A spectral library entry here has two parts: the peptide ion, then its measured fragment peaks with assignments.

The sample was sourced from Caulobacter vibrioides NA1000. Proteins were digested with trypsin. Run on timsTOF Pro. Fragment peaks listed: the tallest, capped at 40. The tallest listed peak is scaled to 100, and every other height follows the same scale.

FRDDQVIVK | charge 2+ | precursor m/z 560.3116
246.1785 4 y(2)
287.1425 1
287.1507 1 b(2)-17
323.1339 1 b(5)-17^2
359.2658 2 y(3)
367.1818 2
419.2006 1 b(3)
534.2300 12 b(4)
551.2560 3
551.7970 2 p-17^2
586.3911 3 y(5)
645.2636 1 b(5)-17
662.2877 26 b(5)
716.3385 1
733.3628 14 a(6)
744.3370 1 b(6)-17
761.3235 1
761.3568 43 b(6)
817.4503 1
846.4460 10 a(7)
874.4350 1
874.4402 25 b(7)
945.5148 4 a(8)
973.5100 6 b(8)
990.5458 2
1119.6171 100 p
Confidence: 0.99

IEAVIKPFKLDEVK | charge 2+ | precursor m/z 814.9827
243.1366 2 b(2)
272.1591 1
300.1827 1
314.1695 7 b(3)
385.2422 3 a(4)
396.2352 1
413.2402 5 b(4)
457.2357 1
486.2536 1 internal-KLDE
490.2496 2 y(4)
526.3264 2 b(5)
589.7822 1
603.3389 1 y(5)
805.9828 1 p-18^2
806.4665 3 p-17^2
975.5479 10 y(8)
1069.6119 1
1073.6459 1
1103.6454 4 y(9)
1216.7300 1 y(10)
1254.7488 2 b(11)
1386.8340 7 y(12)
1515.8732 2 y(13)
1628.9617 100 p
Confidence: 0.99

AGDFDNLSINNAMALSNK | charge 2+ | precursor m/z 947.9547
261.1562 5 y(2)
348.1885 28 y(3)
363.1670 5
435.1528 4 internal-GDFD
461.2729 12 y(4)
506.1850 11 b(5)
532.3068 21 y(5)
559.2662 4
561.2614 4
574.2511 4
603.2072 8 b(6)-17
620.2350 9 b(6)
663.3500 10 y(6)
688.2897 5
706.3249 7
716.2946 25 b(7)-17
733.3121 20 b(7)
803.3186 8 b(8)-17
820.3427 8
820.3496 5 b(8)
839.9156 5
849.4291 4
915.4129 5 b(9)-18
915.4370 4
933.4366 4 b(9)
935.9907 7
939.9478 6
940.4304 6
945.4539 4 y(9)-17
962.4790 27 y(9)
1075.5515 10 y(10)
1162.5872 17 y(11)
1843.7981 7
1876.8960 11
1894.0062 13
1894.9072 100 p
1896.7399 7
1896.9854 15
1897.8485 12
1897.8853 19
Confidence: 0.99